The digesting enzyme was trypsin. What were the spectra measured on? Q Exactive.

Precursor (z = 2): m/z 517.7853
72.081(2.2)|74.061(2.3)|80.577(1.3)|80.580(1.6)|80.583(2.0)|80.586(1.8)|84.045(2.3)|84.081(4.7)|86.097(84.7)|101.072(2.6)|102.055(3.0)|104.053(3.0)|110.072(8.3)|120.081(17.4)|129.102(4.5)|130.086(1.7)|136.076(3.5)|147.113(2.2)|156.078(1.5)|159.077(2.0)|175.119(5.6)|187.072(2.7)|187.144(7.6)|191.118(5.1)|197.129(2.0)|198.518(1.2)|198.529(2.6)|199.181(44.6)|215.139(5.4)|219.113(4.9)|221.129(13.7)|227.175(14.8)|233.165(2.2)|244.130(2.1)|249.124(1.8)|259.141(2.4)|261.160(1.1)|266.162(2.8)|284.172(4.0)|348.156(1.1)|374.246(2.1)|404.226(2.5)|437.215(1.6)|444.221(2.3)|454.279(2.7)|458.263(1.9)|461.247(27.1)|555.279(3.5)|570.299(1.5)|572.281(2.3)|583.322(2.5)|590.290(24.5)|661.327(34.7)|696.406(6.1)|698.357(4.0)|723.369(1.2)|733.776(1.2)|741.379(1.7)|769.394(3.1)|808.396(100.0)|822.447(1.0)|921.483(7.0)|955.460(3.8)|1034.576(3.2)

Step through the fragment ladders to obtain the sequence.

The precursor's neutral mass is 1033.556 Da, given m/z 517.7853 and charge 2+.

Series: y; read from: C-terminus; start: water plus a proton (19.018):
y1 175.119: +156.101 = R
y ion 404.226: +229.107 = a gap that fits Q + T (order open)
y ion 461.247: +57.021 = G
y ion 590.290: +129.043 = E
y ion 661.327: +71.037 = A
y ion 808.396: +147.069 = F
y ion 921.483: +113.087 = L/I
Between the last y ion and the whole peptide (MH+): 113.08 = L/I

b series | from N-terminus | start H+ (1.007):
b2 227.175: +226.168 = tentatively L/I + L/I
b3 374.246: +147.071 = F

These steps get as far as LLFAEG[229.107]R, leaving the gaps open. Mass does not tell L from I, so L stands for either.

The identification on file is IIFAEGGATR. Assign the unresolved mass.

229.107 = GAT (calculated 229.106)
Total: 1033.556 Da calculated, 1033.556 Da from the precursor.

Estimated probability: 99%
Peak labels: 175.119 is y1, 404.226 is y4, 461.247 is y5, 590.290 is y6, 661.327 is y7, 808.396 is y8, 921.483 is y9, 227.175 is b2, 374.246 is b3, 259.141 is y2-NH3, 444.221 is y5-NH3, 572.281 is y6-H2O, 199.181 is a2, 159.077 is internal-EG-CO, 187.072 is internal-EG, 191.118 is internal-FA-CO, 219.113 is internal-FA, 233.165 is internal-IF-CO, 261.160 is internal-IF, 348.156 is internal-FAE, 74.061 is T immonium, 84.045 is E-H2O immonium, 86.097 is L/I immonium, 102.055 is E immonium, 120.081 is F immonium
Probable co-eluting peptide: TFTLMGEAGAGQHTK [z=3] - 147.113 is y1, 249.124 is b2, 570.299 is y5, 698.357 is y7, 769.394 is y8, 955.460 is y10